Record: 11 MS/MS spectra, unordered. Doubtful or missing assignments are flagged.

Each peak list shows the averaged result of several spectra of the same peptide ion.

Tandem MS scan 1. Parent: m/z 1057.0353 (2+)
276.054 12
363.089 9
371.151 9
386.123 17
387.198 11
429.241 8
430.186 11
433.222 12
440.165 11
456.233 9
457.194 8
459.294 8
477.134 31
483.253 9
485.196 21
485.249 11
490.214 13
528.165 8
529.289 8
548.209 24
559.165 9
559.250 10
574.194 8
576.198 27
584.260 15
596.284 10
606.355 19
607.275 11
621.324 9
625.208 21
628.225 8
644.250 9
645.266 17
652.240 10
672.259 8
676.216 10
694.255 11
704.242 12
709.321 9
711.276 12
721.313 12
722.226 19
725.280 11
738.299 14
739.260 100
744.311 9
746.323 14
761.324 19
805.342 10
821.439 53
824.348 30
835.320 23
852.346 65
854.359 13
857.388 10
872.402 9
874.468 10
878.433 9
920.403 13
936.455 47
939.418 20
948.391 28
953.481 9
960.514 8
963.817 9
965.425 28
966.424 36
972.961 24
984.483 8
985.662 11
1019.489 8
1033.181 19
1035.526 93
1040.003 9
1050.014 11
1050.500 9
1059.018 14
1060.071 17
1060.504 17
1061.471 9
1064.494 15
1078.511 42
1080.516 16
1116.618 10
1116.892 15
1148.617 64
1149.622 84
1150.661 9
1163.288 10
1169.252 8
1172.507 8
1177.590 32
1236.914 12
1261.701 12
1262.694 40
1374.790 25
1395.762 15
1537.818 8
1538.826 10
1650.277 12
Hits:
1. NSDC(cam)VYLLLVDSQFGGVVK, probability 99%
Modifications: carbamidomethylation on C4 | Bond coverage: 10 of 18
Peak identities:
b6: 739.26
y10: 1035.53
y11+i: 1149.62
b7: 852.35
y11: 1148.62
y8: 821.44
y9: 936.46
b9: 1078.51
b10: 1177.59
b4: 477.13
a7: 824.35
b8: 965.43
b8-NH3: 948.39
b5: 576.20
y13: 1374.79
a5: 548.21
b7-NH3: 835.32
y6: 606.36
b6-NH3: 722.23
b9-H2O: 1060.50
y12: 1261.70
a6: 711.28
int VDSQ: 430.19
y14+i: 1538.83
b5-NH3: 559.17
b9-NH3: 1061.47
int SDC(cam): 363.09
y5: 459.29
y14: 1537.82

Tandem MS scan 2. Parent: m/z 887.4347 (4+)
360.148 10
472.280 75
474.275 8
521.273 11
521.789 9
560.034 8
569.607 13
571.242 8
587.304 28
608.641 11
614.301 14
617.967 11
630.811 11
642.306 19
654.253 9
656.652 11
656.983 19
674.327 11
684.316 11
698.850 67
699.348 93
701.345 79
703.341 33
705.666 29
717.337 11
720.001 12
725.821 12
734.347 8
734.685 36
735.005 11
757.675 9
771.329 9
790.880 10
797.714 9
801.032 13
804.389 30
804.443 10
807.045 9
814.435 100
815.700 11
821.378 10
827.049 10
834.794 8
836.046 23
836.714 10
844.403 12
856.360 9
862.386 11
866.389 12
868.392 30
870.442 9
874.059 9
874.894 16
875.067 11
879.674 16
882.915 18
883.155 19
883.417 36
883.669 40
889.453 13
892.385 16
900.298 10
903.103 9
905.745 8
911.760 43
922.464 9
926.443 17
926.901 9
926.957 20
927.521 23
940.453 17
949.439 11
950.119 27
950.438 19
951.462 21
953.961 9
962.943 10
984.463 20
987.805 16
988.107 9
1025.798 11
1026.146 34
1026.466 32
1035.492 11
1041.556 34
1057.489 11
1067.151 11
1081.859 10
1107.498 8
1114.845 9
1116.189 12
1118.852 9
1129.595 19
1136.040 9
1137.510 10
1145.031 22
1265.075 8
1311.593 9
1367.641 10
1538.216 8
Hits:
1. N(deam)SKPEKPSSAAGAGLPNPFDFSSMSNLLNDPSIR, probability 90%
Modifications: deamidation on N1 | Bond coverage: 14 of 33
Peak identities:
y7: 814.44
b15²⁺+i: 699.35
y6: 701.35
y4: 472.28
b15²⁺: 698.85
b27³⁺: 911.76
parent-NH3⁴⁺+2i: 883.67
parent-NH3⁴⁺+i: 883.42
b30³⁺+i: 1026.15
y9: 1041.56
b30³⁺+2i: 1026.47
b17²⁺: 804.39
y5: 587.30
y8: 927.52
b25³⁺: 836.05
b19²⁺+i: 926.96
b14²⁺: 642.31
parent-NH3⁴⁺: 883.16
parent-H2O⁴⁺: 882.92
b19²⁺: 926.44
b18-NH3²⁺: 844.40
b19³⁺: 617.97
y9²⁺: 521.27
b21²⁺: 1057.49
y13²⁺: 717.34
b28³⁺: 949.44
b30³⁺: 1025.80
y6-NH3: 684.32
b12-H2O: 1137.51
int PFD: 360.15
y14²⁺: 790.88
b24³⁺: 807.05
b26³⁺: 874.06
b23-NH3²⁺: 1136.04
int PNPFD: 571.24
b22³⁺: 734.35
b30²⁺: 1538.22

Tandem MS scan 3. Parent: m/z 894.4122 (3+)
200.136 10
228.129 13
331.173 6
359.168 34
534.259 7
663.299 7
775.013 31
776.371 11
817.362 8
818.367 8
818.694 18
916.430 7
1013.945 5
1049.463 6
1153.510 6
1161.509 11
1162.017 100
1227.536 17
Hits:
1. NLMPQAYDELVEN(deam)C(cam)NILESHYK, probability 45%
2. NLMPQAYDELVENC(cam)N(deam)ILESHYK, probability 40%
Positional isomers that this scan does not fully resolve.
Peak identities for the leading candidate:
y19²⁺: 1162.02
b3: 359.17
y19³⁺: 775.01
y20³⁺: 818.69
y20²⁺: 1227.54
b2: 228.13
y6: 776.37
a2: 200.14
b7: 818.37
y4: 534.26
y5: 663.30
y19-NH3²⁺: 1153.51
y17²⁺: 1049.46
a3: 331.17
y16²⁺: 1013.95

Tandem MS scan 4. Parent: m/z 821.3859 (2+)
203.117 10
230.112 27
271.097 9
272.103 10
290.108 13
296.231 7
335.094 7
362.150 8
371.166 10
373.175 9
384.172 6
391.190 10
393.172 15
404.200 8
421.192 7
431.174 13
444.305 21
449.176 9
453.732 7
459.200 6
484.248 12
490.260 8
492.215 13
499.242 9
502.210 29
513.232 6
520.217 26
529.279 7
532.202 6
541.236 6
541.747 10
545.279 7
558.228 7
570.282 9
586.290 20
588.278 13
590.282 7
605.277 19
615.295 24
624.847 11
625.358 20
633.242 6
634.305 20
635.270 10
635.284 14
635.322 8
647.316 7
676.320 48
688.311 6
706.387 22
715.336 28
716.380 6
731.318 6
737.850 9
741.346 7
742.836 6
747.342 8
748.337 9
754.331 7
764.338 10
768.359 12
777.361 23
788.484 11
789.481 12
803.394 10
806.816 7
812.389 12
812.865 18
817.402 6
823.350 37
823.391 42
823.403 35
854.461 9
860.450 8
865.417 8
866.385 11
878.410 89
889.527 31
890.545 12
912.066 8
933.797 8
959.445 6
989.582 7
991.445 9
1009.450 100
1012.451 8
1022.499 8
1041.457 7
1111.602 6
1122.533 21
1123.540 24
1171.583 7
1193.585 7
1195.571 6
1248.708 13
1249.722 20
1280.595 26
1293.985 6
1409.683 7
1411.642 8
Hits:
1. MVMSAIMTTADVTDR, probability 99%
Modifications: none | Bond coverage: 11 of 14
Peak identities:
y9: 1009.45
y8: 878.41
y6: 676.32
b5-H2O: 502.21
b5: 520.22
y12: 1280.60
y10+i: 1123.54
b6-H2O: 615.30
y7: 777.36
y10: 1122.53
y5: 605.28
parent-NH3²⁺: 812.87
b4-H2O: 431.17
int MSA: 290.11
parent-H2O²⁺: 812.39
b7: 764.34
a2: 203.12
int MSA-H2O: 272.10
y3: 391.19
b4: 449.18
y3-H2O: 373.18
y9-H2O: 991.45
y13: 1411.64
b3: 362.15
y4: 490.26
y14-NH3²⁺: 747.34
a4: 421.19
y11: 1193.59

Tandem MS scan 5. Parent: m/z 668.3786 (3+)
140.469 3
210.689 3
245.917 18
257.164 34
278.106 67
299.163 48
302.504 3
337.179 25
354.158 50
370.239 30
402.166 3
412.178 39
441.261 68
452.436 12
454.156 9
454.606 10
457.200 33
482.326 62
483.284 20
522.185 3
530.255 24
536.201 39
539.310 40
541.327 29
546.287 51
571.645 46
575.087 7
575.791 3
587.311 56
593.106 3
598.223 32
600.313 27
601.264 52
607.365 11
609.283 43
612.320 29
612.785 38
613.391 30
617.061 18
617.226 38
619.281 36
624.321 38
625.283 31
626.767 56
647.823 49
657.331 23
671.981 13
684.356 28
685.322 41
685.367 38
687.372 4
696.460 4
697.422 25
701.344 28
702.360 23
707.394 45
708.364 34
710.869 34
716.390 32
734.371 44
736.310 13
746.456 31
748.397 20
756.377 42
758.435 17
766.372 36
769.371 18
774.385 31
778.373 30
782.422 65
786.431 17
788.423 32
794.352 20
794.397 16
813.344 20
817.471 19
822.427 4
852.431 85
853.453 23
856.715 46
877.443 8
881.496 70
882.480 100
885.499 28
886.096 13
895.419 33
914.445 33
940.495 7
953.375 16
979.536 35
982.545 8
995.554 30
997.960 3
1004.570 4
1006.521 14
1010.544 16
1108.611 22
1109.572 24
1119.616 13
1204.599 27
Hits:
1. LLAAIANDDILPVLNYFK, probability 90%
Modifications: none | Bond coverage: 5 of 17
Peak identities:
b8: 782.42
b5: 482.33
y6-NH3: 766.37
y5: 684.36
y10-NH3: 1204.60
y15²⁺: 853.45
b10: 1010.54
a10: 982.55

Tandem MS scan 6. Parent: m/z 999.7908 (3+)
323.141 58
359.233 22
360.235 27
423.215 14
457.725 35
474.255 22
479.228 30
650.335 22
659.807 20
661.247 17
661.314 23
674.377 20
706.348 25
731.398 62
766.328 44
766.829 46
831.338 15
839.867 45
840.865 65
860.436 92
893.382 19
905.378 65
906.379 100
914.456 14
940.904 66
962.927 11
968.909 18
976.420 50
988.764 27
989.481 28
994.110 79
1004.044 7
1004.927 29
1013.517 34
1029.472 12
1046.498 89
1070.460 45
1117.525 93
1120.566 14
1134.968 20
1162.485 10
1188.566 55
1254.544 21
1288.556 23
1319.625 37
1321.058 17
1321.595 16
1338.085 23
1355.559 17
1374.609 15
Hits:
1. NHAVGIGGHAVDGC(cam)GEFMAAGEEGSIDALR, probability 99%
Modifications: carbamidomethylation on C14 | Bond coverage: 18 of 29
Peak identities:
y11: 1117.53
y8: 860.44
y10: 1046.50
parent-NH3³⁺: 994.11
b19²⁺: 940.90
b18²⁺: 905.38
y7: 731.40
b3: 323.14
y12: 1188.57
b20²⁺: 976.42
b16²⁺+i: 766.83
b17²⁺: 839.87
b16²⁺: 766.33
y13: 1319.63
b10²⁺: 457.73
b11: 1013.52
b5: 479.23
b21²⁺: 1004.93
y9: 989.48
b8: 706.35
y26²⁺: 1288.56
y27²⁺: 1338.09
y4: 474.26
y3: 359.23
y6: 674.38
b28²⁺: 1355.56
b17-NH3²⁺: 831.34
b10: 914.46
y10-NH3: 1029.47
b24²⁺: 1162.49

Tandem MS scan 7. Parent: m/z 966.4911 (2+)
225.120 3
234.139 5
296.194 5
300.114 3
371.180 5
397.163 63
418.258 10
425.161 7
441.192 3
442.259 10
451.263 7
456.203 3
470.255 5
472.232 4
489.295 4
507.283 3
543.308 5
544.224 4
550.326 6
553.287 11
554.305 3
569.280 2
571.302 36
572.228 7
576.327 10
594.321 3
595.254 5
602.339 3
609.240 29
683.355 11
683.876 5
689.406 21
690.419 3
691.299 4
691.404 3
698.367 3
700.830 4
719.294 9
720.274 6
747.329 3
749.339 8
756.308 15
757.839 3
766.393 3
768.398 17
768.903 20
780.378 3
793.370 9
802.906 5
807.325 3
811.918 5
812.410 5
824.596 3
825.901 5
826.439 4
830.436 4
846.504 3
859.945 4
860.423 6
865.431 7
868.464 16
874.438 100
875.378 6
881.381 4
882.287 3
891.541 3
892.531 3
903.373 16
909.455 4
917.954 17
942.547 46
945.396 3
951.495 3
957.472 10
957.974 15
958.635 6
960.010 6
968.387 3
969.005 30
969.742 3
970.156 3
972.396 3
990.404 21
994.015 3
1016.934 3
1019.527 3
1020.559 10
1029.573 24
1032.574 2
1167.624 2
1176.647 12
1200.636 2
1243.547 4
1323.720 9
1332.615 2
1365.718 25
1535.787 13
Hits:
1. PSPDPDFFSPGVLSAALSK, probability 99%
Modifications: none | Bond coverage: 13 of 18
Peak identities:
y17²⁺: 874.44
b4: 397.16
y10: 942.55
b6: 609.24
y11: 1029.57
b9: 990.40
y7: 689.41
y15²⁺+i: 768.90
y15²⁺: 768.40
y18²⁺: 917.95
b8: 903.37
b7: 756.31
parent-NH3²⁺: 957.97
y15: 1535.79
y12: 1176.65
parent-H2O²⁺: 957.47
y6: 576.33
y4: 418.26
y13: 1323.72
int PDPDFF: 719.29
int PDPDF: 572.23
y17-H2O²⁺: 865.43
int PDPD: 425.16
a8: 875.38
y2: 234.14
y16²⁺: 825.90
y5: 489.30
b12: 1243.55
int PDFFSP: 691.30
int SPD: 300.11
y7+i: 690.42
b9-H2O: 972.40

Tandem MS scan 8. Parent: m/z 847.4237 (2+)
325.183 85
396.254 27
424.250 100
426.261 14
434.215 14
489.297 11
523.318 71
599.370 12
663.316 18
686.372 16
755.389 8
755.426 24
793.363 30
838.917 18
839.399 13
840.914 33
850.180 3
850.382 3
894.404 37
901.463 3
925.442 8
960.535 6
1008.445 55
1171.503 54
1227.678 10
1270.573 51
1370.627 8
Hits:
1. PNLVVYNTMLDAMGR, probability 99%
Modifications: none | Bond coverage: 7 of 14
Peak identities:
b4: 424.25
b3: 325.18
b5: 523.32
y9: 1008.45
y10: 1171.50
y11: 1270.57
y8: 894.40
y7: 793.36
a4: 396.25
b6: 686.37
y4: 434.22
int NLVV: 426.26
b8: 901.46

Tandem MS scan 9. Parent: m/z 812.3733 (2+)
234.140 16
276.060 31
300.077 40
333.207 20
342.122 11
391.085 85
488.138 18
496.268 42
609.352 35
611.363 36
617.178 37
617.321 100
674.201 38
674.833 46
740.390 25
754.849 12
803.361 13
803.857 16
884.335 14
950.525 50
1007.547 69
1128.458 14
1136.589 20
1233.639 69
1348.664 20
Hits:
1. N(deam)C(cam)DPEGPLMLYVSK, probability 99%
Modifications: deamidation on N1 and carbamidomethylation on C2 | Bond coverage: 11 of 13
Peak identities:
y11²⁺: 617.32
b3: 391.09
y11: 1233.64
y9: 1007.55
y8: 950.53
y12²⁺: 674.83
y4: 496.27
b6: 674.20
b5: 617.18
y5: 609.35
b2: 276.06
y6: 740.39
y12: 1348.66
y10: 1136.59
y3: 333.21
b4: 488.14
parent-NH3²⁺: 803.86
y2: 234.14
b8: 884.34
b10: 1128.46
parent-H2O²⁺: 803.36
y13²⁺: 754.85
int DPE: 342.12

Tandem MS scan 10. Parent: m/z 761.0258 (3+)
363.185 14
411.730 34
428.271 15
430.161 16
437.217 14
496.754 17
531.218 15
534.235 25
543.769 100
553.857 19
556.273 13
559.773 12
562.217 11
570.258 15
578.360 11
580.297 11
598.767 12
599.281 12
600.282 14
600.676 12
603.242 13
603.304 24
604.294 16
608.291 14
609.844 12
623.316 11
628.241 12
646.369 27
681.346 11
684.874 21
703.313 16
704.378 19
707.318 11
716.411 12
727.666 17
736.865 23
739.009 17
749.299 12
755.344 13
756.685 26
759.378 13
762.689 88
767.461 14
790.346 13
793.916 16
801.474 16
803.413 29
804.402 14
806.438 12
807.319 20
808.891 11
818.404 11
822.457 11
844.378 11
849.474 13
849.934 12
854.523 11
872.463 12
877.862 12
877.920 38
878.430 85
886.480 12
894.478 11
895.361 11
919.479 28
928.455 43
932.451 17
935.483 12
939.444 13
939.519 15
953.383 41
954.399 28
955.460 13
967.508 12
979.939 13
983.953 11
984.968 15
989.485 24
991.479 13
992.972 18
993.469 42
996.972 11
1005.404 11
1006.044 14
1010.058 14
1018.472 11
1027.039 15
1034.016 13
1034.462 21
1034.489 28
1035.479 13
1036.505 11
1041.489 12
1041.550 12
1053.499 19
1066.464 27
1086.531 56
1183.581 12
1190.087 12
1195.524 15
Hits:
1. MWSC(cam)LAGFIEPGESLEEAVR, probability 90%
Modifications: carbamidomethylation on C4 | Bond coverage: 9 of 19
Peak identities:
y10²⁺: 543.77
y10: 1086.53
b8: 953.38
y7: 803.41
b8+i: 954.40
b9: 1066.46
y5: 603.30
y9: 989.49
y8: 932.45
b10: 1195.52
y11²⁺: 608.29
parent-NH3³⁺: 755.34
b6: 749.30
y16-H2O²⁺: 849.93
y11-H2O²⁺: 599.28
y6: 716.41

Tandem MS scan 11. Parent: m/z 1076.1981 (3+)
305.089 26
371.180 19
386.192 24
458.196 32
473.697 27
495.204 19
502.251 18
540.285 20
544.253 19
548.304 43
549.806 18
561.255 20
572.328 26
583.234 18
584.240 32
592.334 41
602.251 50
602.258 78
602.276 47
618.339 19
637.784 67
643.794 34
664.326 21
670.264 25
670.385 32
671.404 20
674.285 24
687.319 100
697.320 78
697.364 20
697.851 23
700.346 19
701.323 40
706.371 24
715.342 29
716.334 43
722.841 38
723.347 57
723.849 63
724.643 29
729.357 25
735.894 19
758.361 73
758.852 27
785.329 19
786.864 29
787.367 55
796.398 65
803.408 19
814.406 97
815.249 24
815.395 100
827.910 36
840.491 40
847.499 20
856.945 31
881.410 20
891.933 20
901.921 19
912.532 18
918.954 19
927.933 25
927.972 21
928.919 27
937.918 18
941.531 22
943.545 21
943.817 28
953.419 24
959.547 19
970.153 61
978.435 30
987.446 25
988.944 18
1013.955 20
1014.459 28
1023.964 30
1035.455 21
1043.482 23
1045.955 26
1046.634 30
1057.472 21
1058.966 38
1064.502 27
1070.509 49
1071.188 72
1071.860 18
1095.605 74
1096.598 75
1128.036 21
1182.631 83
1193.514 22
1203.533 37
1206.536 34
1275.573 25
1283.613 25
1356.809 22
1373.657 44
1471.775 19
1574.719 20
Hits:
1. (ac)-MEPPHAEQAVAAVAAGGEGGTASPGTGLEGPVLR, probability 90%
Modifications: acetylation on the N-terminus | Bond coverage: 14 of 33
Peak identities:
b13²⁺: 687.32
b17²⁺: 815.40
y12: 1182.63
y11+i: 1096.60
y11: 1095.61
b15²⁺: 758.36
b12²⁺: 637.78
b14²⁺+2i: 723.85
b14²⁺+i: 723.35
parent-NH3³⁺: 1070.51
b11²⁺: 602.28
b13: 1373.66
y11²⁺: 548.30
y8: 840.49
b14²⁺: 722.84
b11: 1203.53
y18²⁺: 827.91
y6: 670.39
b21-H2O²⁺: 978.44
b16²⁺: 786.86
b22-NH3²⁺: 1014.46
b15²⁺+i: 758.85
b21²⁺: 987.45
b20-H2O²⁺: 927.93
y15²⁺: 706.37
y15-NH3²⁺: 697.85
y9: 941.53
b23-H2O²⁺: 1057.47
y20²⁺: 891.93
b22-H2O²⁺: 1013.96
y15-H2O²⁺: 697.36
y13-H2O²⁺: 618.34
y21-NH3²⁺: 918.95

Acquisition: The sample was obtained from Zea mays. Fragmented using CID.